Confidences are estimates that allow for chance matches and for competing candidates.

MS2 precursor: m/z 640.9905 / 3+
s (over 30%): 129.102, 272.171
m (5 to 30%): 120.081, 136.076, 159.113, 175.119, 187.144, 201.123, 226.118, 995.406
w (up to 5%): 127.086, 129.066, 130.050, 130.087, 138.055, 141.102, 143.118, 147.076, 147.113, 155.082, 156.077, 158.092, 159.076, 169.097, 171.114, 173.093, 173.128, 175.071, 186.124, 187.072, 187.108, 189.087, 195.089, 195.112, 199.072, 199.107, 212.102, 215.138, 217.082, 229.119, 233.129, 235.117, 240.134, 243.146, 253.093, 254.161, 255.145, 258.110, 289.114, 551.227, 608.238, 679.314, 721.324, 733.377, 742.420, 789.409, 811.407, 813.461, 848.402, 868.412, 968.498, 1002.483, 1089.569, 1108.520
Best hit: SSNVGPHDSNIANKLDPR, high
Modified residues: none | Molecular formula: C79H129N27O29 | Theoretical neutral mass: 1919.9450 Da | Precursor mass error: +2.5 ppm | Share of listed intensity explained: 47% | Precursor neutral mass: 1919.950 Da | Residues whose order the peaks leave open: V4-H7, D8-I11, N13-D16
Peak assignments: 127.086 = int GP-CO, 147.076 = a2+, 155.082 = int GP, 158.092 = y1-NH3+, 175.071 = b2+, 175.119 = y1+, 201.123 = int LD-CO, 229.119 = int LD, 235.117 = int PH, 243.146 = int NK, 253.093 = int HD, 254.161 = y2-H2O+, 255.145 = y2-NH3+, 272.171 = y2+, 289.114 = b3+, 679.314 = b7+, 742.420 = y6+, 813.461 = y7+

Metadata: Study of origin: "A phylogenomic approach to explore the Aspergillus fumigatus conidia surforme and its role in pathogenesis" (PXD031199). Sample details: material: conidial surface peptides (trypsin shaving); medium: potato dextrose agar. The proteins underwent trypsin digestion. Instrument: Q Exactive HF.